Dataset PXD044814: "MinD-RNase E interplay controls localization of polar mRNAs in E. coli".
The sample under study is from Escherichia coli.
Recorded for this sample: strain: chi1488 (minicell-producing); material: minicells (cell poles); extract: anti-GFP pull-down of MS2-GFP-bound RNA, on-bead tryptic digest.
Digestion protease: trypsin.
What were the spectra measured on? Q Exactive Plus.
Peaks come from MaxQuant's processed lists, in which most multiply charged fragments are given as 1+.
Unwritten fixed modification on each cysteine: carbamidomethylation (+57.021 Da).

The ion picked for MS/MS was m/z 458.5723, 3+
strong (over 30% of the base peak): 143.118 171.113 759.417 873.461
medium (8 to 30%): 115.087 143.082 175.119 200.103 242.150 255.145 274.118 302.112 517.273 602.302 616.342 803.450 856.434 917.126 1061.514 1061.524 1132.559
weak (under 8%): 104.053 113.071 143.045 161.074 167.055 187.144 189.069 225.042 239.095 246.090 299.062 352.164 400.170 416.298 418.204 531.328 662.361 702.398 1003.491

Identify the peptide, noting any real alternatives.
AVAAGMNPMDLKR - near certain

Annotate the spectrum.
104.053 is immonium M | 115.087 is AA-CO internal | 143.082 is AA internal | 143.118 is a2 | 161.074 is GM-CO internal | 171.113 is b2 | 175.119 is y1 | 189.069 is GM internal | 200.103 is AAG internal | 242.150 is b3 | 246.090 is MN internal | 416.298 is y3 | 531.328 is y4 | 602.302 is y11²⁺ | 662.361 is y5 | 759.417 is y6 | 856.434 is y7-NH3 | 873.461 is y7 | 1061.524 is y9 | 1132.559 is y10

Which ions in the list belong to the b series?
b2 and b3.

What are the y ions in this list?
y1, y3, y4, y5, y6, y7, y9, y10 and y11.

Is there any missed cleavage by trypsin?
1 altogether: after K12.

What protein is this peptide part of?
Chaperonin GroEL (groEL, P0A6F7), residues 106 to 118.